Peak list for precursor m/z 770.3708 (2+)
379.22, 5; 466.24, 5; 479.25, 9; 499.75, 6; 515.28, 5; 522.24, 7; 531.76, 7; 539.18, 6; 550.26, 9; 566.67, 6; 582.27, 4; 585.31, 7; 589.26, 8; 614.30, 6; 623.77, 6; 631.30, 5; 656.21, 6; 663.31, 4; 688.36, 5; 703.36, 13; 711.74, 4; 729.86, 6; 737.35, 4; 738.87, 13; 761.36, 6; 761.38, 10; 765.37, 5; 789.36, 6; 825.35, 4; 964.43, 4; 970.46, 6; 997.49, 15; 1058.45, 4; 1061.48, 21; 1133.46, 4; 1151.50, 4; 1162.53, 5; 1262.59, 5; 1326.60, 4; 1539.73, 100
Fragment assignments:
mz,ion
466.24,y_3 +QYR
964.43,y_7
1061.48,y_8 +P
1162.53,y_9 +T
663.31,y_10(2+) +Y
479.25,b_4
997.49,y_8-CH4SO
522.24,y_8-H2O(2+)
631.30,y_10-CH4SO(2+)
761.36,precursor-H2O(2+)
1539.73,precursor
Putative IDs: {"TIYTPDHM[+15.9949]VQYR": "probable"}
Elemental formula: C68H102N18O21S
Monoisotopic mass: 1538.7188 Da
Precursor error: +5.4 ppm
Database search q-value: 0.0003

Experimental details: Enzyme: trypsin.